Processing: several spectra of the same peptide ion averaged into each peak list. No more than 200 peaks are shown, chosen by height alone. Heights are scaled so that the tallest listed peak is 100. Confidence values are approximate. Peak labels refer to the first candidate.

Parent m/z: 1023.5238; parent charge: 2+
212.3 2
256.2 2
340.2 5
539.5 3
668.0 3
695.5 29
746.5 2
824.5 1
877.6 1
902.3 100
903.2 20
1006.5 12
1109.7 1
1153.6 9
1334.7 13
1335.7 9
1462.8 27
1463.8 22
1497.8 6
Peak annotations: 695.5 is y5 | 824.5 is y6 | 1153.6 is y10 | 1462.8 is y13 | 902.3 is y16 2+ | 340.2 is b3-NH3 | 1334.7 is b13-NH3 | 1497.8 is b14-NH3 | 1335.7 is b13-NH3 isotope | 1463.8 is y13 isotope
Rank 1: QDLARPVLGGSQEYPYPR
Certainty: probable
Modifications: none
Molecular formula: C91H140N26O28
Theoretical neutral mass: 2045.0330 Da
Matched intensity: 82%
Bond coverage: 5 of 17
Stretches of unproven order: Q1-D2, L3-R5, P6-L8, G9-Q12, Y14-R18

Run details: Species of origin: Zea mays. The spectra were recorded with HCD fragmentation. Expect fragment mass errors of up to 0.5 m/z.